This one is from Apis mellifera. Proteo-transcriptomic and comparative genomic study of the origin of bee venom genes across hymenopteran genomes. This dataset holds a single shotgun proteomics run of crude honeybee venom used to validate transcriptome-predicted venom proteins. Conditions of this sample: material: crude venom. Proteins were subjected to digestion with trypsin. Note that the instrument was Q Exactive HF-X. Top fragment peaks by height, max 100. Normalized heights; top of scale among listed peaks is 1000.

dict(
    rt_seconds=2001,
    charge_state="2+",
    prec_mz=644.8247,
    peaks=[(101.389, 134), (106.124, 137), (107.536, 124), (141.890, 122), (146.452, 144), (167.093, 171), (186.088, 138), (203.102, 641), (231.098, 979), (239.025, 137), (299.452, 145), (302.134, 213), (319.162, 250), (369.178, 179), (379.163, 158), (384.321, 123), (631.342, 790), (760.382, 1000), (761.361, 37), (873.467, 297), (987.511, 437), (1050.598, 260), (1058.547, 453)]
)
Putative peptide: TEANIEAQLD(cam)K - 0.65; else TEANIEAQLDK(cam) - 0.05; else something else - 0.30
Same sequence; the site is what is uncertain.
Annotated peaks (best match): AN internal (186.09); a2 (203.10); b2 (231.10); b3 (302.13); y2 (319.16); y5 (631.34); y6 (760.38); y7 (873.47); y8 (987.51); y9 (1058.55)